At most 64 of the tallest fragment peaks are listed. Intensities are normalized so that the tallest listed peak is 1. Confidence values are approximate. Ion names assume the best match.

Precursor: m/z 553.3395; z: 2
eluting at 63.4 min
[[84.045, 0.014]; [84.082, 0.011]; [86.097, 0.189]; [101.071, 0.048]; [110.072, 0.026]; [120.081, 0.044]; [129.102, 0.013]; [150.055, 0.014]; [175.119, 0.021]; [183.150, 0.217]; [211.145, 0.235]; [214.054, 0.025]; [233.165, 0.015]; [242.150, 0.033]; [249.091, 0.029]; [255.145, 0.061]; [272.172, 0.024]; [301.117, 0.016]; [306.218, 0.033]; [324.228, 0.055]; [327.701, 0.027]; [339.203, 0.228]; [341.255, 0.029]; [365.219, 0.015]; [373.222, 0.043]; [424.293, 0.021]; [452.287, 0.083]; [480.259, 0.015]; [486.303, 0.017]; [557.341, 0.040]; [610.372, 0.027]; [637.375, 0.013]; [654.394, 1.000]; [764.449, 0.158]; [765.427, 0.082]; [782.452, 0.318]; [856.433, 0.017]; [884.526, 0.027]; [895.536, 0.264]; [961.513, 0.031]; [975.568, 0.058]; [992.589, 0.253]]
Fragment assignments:
175.119,y1
272.172,y2
373.222,y3
486.303,y4
557.341,y5
654.394,y6
327.701,y6(2+)
782.452,y7
895.536,y8
992.589,y9
211.145,b2
324.228,b3
452.287,b4
255.145,y2-NH3
764.449,y7-H2O
765.427,y7-NH3
975.568,y9-NH3
306.218,b3-H2O
183.150,a2
424.293,a4
242.150,int IQ
339.203,int PIQ
84.045,Imm-Q-NH3
86.097,Imm-L/I
101.071,Imm-Q
Best hit: LPIQPALTPR
Posterior probability: 99%
Chemical formula: C51H88N14O13 | Precursor neutral mass: 1104.664 Da | Residues the ladder does not order: none

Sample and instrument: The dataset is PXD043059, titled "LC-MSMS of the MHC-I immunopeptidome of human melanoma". Taxon: Homo sapiens. Sample details: extract: MHC class I immunoprecipitated peptides. The experiment did not involve protease digestion of the sample. Spectra from orbitrap.